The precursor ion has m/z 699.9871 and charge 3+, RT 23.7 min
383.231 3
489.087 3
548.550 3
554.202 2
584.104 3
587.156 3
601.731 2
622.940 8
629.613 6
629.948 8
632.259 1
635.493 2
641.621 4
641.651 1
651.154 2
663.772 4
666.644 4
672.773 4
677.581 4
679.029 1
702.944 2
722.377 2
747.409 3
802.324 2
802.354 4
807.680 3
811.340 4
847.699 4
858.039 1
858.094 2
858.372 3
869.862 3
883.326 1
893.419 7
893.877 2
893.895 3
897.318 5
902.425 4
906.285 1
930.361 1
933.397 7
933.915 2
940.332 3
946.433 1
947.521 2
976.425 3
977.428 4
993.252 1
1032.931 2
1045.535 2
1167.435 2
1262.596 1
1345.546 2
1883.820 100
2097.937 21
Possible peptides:
  TLPADQKPEC(+57.02)RPY(+79.97)WEK (confidence 90%)
Modifications: carbamidomethylation on C10 and phosphorylation on Y13
Formula: C90H137N24O30PS
Error: +0.2 ppm
Backbone bonds with an ion: 6 of 15
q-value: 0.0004
Protein: Alpha-ketoglutarate-dependent dioxygenase FTO (FTO, Q9C0B1)
Precursor neutral mass: 2096.939 Da
Stretches of unproven order: T1-L2, D5-K7, P8-R11, P12-E15
Peak annotations:
b4	383.23
y9-H2O^2	663.77
y9^2	672.77
y5	802.32
y12^2	858.37
y13^2	893.88
y14-H2O^2	933.40
y14-NH3^2	933.92
b15^2	976.43
y14	1883.82

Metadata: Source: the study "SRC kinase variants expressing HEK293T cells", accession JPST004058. The sample is from Homo sapiens. The sample: strain: HEK293T; material: cell lysate; extract: TiO2 phosphopeptide enrichment. Proteolysis was carried out with trypsin.